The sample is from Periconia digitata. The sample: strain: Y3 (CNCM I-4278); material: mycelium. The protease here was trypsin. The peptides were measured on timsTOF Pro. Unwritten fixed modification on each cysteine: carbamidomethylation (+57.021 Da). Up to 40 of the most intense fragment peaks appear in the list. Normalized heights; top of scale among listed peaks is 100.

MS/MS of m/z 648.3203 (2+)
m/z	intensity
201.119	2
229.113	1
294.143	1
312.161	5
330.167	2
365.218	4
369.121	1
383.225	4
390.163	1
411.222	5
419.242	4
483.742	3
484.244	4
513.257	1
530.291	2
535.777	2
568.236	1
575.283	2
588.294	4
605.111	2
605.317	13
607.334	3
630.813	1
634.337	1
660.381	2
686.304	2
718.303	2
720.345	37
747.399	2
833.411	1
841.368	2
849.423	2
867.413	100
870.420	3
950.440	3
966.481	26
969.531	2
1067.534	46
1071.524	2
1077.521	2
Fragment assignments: 419.242 [y3 +MLR]; 605.317 [y4 +W]; 720.345 [y5 +D]; 867.413 [y6 +F]; 966.481 [y7 +V]; 483.742 [y7^2]; 1067.534 [y8 +T]; 229.113 [b2 +EV]; 330.167 [b3 +T]; 588.294 [y4-NH3]; 575.283 [y9-NH3^2]; 411.222 [b4-H2O]; 201.119 [a2]
Putative IDs:
- EVTVFDWMLR, 99%
Modifications: none
Molecular formula: C60H90N14O16S
Monoisotopic mass: 1294.6380 Da
Precursor error: -9.2 ppm
Cleavages seen: 6 of 9
Taxon: Periconia digitata
Neutral mass: 1294.626 Da
Order not fixed by the main ion series: E1-V2, M8-R10